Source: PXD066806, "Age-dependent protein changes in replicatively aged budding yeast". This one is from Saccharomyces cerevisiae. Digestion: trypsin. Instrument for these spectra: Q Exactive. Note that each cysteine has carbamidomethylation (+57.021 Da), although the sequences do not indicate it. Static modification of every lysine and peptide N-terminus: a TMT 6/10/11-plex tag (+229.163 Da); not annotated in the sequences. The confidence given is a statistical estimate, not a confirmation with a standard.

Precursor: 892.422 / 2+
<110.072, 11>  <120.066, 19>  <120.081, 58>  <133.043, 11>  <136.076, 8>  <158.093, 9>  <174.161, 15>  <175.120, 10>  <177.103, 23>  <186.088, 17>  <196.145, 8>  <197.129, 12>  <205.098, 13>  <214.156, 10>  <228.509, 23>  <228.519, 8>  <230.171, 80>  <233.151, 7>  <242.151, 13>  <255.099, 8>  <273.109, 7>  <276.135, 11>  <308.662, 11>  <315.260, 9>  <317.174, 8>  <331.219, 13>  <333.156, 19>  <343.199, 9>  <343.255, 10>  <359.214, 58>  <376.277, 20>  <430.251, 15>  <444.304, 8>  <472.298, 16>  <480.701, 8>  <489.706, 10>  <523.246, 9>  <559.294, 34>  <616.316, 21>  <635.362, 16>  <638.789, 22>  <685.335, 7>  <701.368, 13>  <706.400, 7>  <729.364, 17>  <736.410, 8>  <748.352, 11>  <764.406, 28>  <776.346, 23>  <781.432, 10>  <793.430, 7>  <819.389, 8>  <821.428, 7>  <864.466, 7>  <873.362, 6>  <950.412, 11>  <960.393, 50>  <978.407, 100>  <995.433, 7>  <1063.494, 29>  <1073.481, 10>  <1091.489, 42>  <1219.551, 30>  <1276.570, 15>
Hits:
1. EAEGCDSLQGFQIT (almost certain)
Chemical formula: C72[13C]4H119N18[15N]O28S
Bonds covered: 11 of 13
Protein match: Tubulin beta chain (TUB2, P02557)
Location: 123-136
Protein's organism: Saccharomyces cerevisiae
Residues whose order the peaks leave open: D6-S7, F11-Q12
Peak labels: y1 at 120.066; y2 at 233.151; b1 at 359.214; b2 at 430.251; b3 at 559.294; b4 at 616.316; b5 at 776.346; b7 at 978.407; b8 at 1091.489; b9 at 1219.551; b10 at 1276.570; y3-H2O at 343.199; b6-H2O at 873.362; b7-H2O at 960.393; b8-H2O at 1073.481; a1 at 331.219; a5 at 748.352; a7 at 950.412; a8 at 1063.494; int QG-CO at 158.093; int GF-CO at 177.103; int QG at 186.088; int GF at 205.098; int LQ-CO at 214.156; int LQ at 242.151; int FQ at 276.135; int QGF at 333.156; Imm-F at 120.081; Imm-C(cam) at 133.043; cleaved tag at 230.171